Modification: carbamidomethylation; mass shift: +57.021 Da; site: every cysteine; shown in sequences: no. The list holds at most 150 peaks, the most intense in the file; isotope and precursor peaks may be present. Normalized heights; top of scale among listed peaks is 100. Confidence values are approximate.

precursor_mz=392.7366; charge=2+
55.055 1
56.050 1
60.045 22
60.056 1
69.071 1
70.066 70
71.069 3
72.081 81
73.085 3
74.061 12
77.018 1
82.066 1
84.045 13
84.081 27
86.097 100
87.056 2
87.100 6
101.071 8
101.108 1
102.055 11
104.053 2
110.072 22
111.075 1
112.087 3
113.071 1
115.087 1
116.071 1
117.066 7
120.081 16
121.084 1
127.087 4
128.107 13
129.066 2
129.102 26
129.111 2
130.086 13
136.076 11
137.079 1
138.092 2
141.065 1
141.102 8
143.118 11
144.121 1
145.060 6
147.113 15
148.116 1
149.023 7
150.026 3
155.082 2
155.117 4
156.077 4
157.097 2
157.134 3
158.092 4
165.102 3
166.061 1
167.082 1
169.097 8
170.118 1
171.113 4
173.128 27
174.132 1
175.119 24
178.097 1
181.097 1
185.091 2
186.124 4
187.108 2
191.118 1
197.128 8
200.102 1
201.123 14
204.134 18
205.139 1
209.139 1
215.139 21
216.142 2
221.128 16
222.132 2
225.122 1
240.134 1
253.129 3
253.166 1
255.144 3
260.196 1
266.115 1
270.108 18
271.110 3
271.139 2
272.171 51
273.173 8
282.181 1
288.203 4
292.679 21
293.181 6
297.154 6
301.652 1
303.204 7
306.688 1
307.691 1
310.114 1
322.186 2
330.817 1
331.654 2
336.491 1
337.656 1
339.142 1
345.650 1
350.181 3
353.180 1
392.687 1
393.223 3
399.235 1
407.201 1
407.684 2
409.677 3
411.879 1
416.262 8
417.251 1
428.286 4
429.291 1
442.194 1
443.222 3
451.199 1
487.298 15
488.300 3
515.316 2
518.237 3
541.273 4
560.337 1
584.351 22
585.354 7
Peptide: VTPAQIR [95%]
PTMs: none; Elemental formula: C34H61N11O10; Theoretical neutral mass: 783.4603 Da; Protein: signal-recognition-particle GTPase (LOC100782581, I1JQ35); Residues: 435-441; Protein's organism: Glycine max; Neutral mass: 783.459 Da; Stretches of unproven order: V1-T2
Ion assignments:
imm(P) 70.066
imm(P) 13C 71.069
imm(V) 72.081
imm(V) 13C 73.085
imm(T) 74.061
imm(Q-NH3) 84.045
imm(L/I) 86.097
imm(L/I) 13C 87.100
imm(Q) 101.071
imm(R-NH3) 112.087
PA-CO internal 141.102
y1-NH3 158.092
PA internal 169.097
a2 173.128
a2 13C 174.132
y1 175.119
AQ internal 200.102
b2 201.123
y2 288.203
y5++ 292.679
y5++ 13C 293.181
PAQ internal 297.154
y3-NH3 399.235
y3 416.262
y4 487.298
y4 13C 488.300
y5 584.351
y5 13C 585.354

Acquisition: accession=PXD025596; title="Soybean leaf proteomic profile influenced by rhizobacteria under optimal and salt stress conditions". Sampled organism(s): Glycine max. Recorded for this sample: material: leaf; setting: growth chamber, vermiculite; time: 28 days after planting. Proteins were digested with trypsin. Tandem mass spectra were obtained on Q Exactive HF.